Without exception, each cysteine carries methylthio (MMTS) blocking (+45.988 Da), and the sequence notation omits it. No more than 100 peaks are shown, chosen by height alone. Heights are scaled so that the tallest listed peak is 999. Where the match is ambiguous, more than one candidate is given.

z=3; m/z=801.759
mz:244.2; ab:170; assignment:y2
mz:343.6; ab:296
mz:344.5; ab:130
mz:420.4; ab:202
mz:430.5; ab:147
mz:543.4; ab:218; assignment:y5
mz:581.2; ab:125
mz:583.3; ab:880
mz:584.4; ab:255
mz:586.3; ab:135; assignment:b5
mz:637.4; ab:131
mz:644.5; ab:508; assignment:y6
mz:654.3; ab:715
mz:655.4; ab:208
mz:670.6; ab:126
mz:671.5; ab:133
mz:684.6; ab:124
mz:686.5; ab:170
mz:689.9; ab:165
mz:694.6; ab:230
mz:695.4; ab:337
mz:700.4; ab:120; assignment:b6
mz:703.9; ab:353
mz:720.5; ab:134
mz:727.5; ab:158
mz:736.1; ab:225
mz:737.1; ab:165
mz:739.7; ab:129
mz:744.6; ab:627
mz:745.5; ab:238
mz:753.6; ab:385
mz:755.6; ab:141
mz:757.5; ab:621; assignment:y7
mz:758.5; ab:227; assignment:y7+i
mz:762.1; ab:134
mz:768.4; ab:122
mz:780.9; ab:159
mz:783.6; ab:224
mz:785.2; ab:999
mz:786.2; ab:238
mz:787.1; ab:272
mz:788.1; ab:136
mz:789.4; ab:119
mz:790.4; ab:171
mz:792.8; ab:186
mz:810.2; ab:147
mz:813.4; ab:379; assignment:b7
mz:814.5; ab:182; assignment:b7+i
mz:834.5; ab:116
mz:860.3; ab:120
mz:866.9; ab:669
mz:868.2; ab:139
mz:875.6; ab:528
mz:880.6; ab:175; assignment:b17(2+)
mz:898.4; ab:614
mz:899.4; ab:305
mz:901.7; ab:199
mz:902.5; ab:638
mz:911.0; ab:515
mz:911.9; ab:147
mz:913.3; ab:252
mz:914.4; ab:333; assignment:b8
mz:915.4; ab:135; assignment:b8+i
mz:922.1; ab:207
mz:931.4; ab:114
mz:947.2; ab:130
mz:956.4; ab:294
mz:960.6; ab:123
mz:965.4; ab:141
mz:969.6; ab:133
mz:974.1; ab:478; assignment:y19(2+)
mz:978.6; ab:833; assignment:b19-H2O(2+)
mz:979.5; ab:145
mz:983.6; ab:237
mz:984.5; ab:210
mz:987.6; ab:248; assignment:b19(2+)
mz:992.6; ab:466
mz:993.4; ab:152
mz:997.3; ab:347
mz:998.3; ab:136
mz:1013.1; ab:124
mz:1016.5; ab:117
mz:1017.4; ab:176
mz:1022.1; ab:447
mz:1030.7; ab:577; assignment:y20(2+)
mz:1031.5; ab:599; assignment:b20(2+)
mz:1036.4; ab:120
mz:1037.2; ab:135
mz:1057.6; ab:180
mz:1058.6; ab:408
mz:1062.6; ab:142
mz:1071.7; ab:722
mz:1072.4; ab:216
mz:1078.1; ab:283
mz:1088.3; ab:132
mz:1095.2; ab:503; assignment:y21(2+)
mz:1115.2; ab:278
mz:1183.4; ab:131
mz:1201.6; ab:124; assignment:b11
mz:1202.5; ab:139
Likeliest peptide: DVEIENITSSLSSDGVLTISVPK
Assignment confidence: 0.99
Chemical formula: C103H175N25O40; Calculated monoisotopic mass: 2402.2428 Da; Protein match: SHSP domain-containing protein (BEMITA_LOCUS10416, A0A9P0AHA2); Position in protein: 155-177; Observed mass: 2402.255 Da

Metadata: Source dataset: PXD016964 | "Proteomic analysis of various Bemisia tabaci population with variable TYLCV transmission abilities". The sample originates from Bemisia tabaci. Sample conditions: material: whole adult insects; medium: cotton seedlings. The peptides come from proteins digested with trypsin. The spectra were recorded on LTQ Orbitrap Velos. Fragment m/z values are accurate only to about 0.5.